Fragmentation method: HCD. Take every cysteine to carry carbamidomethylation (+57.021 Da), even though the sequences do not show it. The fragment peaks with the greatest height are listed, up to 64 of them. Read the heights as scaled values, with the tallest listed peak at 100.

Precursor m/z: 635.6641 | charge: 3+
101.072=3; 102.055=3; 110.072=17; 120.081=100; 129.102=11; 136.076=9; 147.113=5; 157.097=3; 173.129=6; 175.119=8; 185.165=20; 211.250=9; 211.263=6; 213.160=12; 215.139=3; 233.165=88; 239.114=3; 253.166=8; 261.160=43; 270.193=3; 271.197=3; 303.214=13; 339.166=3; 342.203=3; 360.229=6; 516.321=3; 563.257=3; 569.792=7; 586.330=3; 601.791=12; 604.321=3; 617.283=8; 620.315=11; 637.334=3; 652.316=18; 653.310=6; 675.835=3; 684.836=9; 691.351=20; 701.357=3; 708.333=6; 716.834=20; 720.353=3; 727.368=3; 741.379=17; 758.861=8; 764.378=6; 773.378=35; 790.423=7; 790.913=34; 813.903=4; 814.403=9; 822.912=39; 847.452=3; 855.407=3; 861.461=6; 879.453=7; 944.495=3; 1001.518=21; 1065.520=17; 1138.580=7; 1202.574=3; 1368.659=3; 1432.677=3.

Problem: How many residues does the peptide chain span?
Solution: The peptide has 16 residues.

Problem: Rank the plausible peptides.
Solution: FLVIETHGM[+15.9949]AVSWDRK, 0.99

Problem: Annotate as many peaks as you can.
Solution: y1 +K at 147.113, y2 +R at 303.214, y4 +WD at 604.321, y5 +S at 691.351, y6 +V at 790.423, y7 +A at 861.461, y9 +GM[+15.9949] at 1065.520, y10 +H at 1202.574, y10^2 at 601.791, y11^2 +T at 652.316, y12 +E at 1432.677, y12^2 at 716.834, y13^2 +I at 773.378, y14^2 +V at 822.912, y15^2 +L at 879.453, b2 +FL at 261.160, b3 +V at 360.229, y1-18 at 129.102, y8-64 at 944.495, y9-64 at 1001.518, y10-64 at 1138.580, y10-64^2 at 569.792, y11-64^2 at 620.315, y12-64 at 1368.659, y12-64^2 at 684.836, y13-64^2 at 741.379, y13-18^2 at 764.378, y14-64^2 at 790.913, y14-18^2 at 813.903, y14-17^2 at 814.403, y15-64^2 at 847.452, a2 at 233.165, internal-LV-28 at 185.165, internal-LV at 213.160, internal-TH at 239.114, internal-VIE at 342.203, Imm-E at 102.055, Imm-H at 110.072, Imm-F at 120.081

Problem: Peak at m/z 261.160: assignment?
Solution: m/z 261.160 is identified as b2, representing the first 2 residues (FL), charge 1+.

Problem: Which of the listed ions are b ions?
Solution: b2 and b3.

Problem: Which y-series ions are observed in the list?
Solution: y1, y2, y4, y5, y6, y7, y9, y10, y11, y12, y13, y14 and y15.

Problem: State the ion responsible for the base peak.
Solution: The signal at m/z 120.081 corresponds to Imm-F, namely the immonium ion of phenylalanine.